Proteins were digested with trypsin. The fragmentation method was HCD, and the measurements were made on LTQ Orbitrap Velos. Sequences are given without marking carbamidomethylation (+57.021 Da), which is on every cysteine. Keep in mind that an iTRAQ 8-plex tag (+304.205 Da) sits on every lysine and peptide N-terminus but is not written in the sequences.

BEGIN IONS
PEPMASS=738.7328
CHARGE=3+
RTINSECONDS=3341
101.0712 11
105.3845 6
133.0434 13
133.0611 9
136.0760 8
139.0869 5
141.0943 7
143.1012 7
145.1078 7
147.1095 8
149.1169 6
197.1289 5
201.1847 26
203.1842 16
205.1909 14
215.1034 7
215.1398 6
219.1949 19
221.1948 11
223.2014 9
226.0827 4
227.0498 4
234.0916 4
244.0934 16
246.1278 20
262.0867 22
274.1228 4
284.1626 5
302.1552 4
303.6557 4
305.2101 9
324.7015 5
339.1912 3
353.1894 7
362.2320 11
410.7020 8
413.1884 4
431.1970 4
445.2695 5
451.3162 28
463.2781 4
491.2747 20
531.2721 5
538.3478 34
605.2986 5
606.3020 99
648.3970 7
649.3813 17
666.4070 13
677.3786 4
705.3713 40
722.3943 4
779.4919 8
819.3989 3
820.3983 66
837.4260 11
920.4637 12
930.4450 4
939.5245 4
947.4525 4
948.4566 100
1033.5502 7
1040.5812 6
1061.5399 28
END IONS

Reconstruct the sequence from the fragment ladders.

For precursor m/z 738.7328 and charge 3+: neutral mass 2213.177 Da.

y series, reading in from the C-terminus, initial value water plus a proton (19.018):
y1 451.3162: +432.2984 = K(+304.21)
y2 538.3478: +87.0316 = S
y3 666.4070: +128.0592 = Q
y4 779.4919: +113.0849 = L/I
y5 939.5245: +160.0326 = C(+57.02)
Last y ion to MH+: 1274.66 = a gap of unknown composition

The b ions, taken from the N-terminus, build up from a proton (1.007):
b1 362.2320: +361.2247 = G with the terminal +304.21
b2 491.2747: +129.0427 = E
b3 606.3020: +115.0273 = D
b4 705.3713: +99.0693 = V
b5 820.3983: +115.0270 = D
b6 948.4566: +128.0583 = Q
b7 1061.5399: +113.0833 = L/I

From b 1061.5399, y 939.5245 and the neutral mass: 214.13 = possibly L/I + T (order not shown)

These steps get as far as GEDVDQL{214.13}CLQSK, leaving the gaps open. L = Leu or Ile.

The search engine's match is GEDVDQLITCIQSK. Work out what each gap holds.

The gap of 214.13 is IT, calculated 214.132.
Calculated mass 2213.182 Da; observed 2213.177 Da.

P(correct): 0.99
Peak assignments: immonium Q (101.0712) | immonium C(cam) (133.0434) | internal IT-18 (197.1289) | internal DV (215.1034) | internal IT (215.1398) | internal TC-28 (234.0916) | internal DQ (244.0934) | internal CI-28 (246.1278) | internal TC (262.0867) | internal CI (274.1228) | tag ion (305.2101) | y3-18^2+ (324.7015) | b1 (362.2320) | y1 (451.3162) | a2 (463.2781) | b2 (491.2747) | y2 (538.3478) | b3 (606.3020) | y3-18 (648.3970) | y3-17 (649.3813) | y3 (666.4070) | a4 (677.3786) | b4 (705.3713) | y4 (779.4919) | b5 (820.3983) | a6 (920.4637) | b6-18 (930.4450) | y5 (939.5245) | b6 (948.4566) | a7 (1033.5502) | b7 (1061.5399)